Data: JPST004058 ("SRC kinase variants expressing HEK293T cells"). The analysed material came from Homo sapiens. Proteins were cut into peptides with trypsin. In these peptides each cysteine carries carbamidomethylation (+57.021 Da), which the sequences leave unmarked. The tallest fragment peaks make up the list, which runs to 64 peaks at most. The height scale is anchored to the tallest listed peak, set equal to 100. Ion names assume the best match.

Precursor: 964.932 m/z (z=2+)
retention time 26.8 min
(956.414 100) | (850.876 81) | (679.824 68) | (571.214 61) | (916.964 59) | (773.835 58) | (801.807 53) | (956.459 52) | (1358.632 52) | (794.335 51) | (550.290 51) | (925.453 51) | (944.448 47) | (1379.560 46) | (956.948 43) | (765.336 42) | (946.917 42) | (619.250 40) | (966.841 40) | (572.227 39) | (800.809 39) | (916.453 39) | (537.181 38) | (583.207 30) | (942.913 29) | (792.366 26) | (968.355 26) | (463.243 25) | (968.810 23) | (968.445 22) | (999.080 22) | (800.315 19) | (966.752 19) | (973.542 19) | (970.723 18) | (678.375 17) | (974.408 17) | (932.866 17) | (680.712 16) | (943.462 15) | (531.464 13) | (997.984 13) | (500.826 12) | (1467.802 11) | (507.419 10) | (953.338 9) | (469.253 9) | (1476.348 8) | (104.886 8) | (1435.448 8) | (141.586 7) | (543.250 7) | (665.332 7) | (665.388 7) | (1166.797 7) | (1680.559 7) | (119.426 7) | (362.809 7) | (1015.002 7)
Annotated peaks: 463.24 [y4], 550.29 [y5], 943.46 [y8], 1358.63 [y11], 679.82 [y11++], 850.88 [y13++], 571.21 [b4], 800.32 [b6], 1379.56 [b10], 925.45 [y8-H2O], 956.41 [precursor-NH3++]
Top hit: LDVY[Phospho]TQWHQQSQSTK
Estimated confidence: low